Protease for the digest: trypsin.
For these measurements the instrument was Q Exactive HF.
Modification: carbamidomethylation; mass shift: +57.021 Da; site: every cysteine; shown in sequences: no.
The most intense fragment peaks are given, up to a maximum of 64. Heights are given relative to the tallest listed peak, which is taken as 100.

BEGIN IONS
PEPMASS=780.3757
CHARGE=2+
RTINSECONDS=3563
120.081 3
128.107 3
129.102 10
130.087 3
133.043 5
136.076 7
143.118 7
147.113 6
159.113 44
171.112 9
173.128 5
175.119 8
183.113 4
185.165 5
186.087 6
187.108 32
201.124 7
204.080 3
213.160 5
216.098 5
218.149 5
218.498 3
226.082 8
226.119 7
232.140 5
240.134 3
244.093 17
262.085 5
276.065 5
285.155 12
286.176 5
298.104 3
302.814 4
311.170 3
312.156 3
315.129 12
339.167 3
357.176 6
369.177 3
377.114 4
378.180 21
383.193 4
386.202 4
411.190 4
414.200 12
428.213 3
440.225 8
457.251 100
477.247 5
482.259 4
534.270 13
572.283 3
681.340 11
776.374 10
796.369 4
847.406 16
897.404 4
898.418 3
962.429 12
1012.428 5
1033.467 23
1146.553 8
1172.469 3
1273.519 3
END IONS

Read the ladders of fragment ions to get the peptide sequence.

Precursor record: m/z 780.3757 | charge 2+ | neutral mass 1558.737 Da.

Reading the y ions from the C-terminus, with water plus a proton (19.018) as the start:
y1 175.119: +156.101 = R
y2 232.140: +57.021 = G
y4 457.251: +225.111 = possibly P + Q
y5 572.283: +115.032 = D
y7 776.374: +204.091 = possibly F + G
y8 847.406: +71.032 = A
y9 962.429: +115.023 = D
y10 1033.467: +71.038 = A
y11 1146.553: +113.086 = L/I
Subtracting the last y ion from MH+: 413.19 = a gap (residues unknown)

Beginning at a proton (1.007), read the b ions from the N-terminus:
b2 171.112: +170.105 = possibly A + V, or G + L/I
b3 285.155: +114.043 = N
b4 414.200: +129.045 = E

Combined: [170.105]NELADA[204.091]D[225.111]GR. These steps give only the mass of each gap. Mass does not tell L from I, so L stands for either.

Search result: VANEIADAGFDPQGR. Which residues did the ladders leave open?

The gap of 170.105 is VA, calculated 170.106.
The gap of 204.091 is GF, calculated 204.090.
The gap of 225.111 is PQ, calculated 225.111.
Total: 1558.738 Da calculated, 1558.737 Da from the precursor.

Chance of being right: 99%
Ions assigned: 457.251: y4 | 1033.467: y10 | 244.093: int(NE) | 847.406: y8 | 414.200: b4 | 285.155: b3 | 962.429: y9 | 315.129: int(ANE) | 776.374: y7 | 171.112: b2 | 226.082: int(NE-H2O) | 175.119: y1 | 1146.553: y11 | 440.225: y4-NH3 | 143.118: a2 | 226.119: int(PQ) | 186.087: int(AN) | 357.176: int(NEI) | 216.098: int(NE-CO) | 232.140: y2 | 386.202: a4 | 572.283: y5 | 339.167: int(NEI-H2O) | 120.081: F immonium | 428.213: int(ANEI)
Likely co-fragmented peptide: SVVTCDTDFGVCAK (2+, m/z 779.85): 147.113: y1 | 187.108: b2 | 218.149: y2 | 286.176: b3 | 378.180: y3 | 477.247: y4 | 534.270: y5 | 681.340: y6 | 796.369: y7 | 1172.469: y10 | 1273.519: y11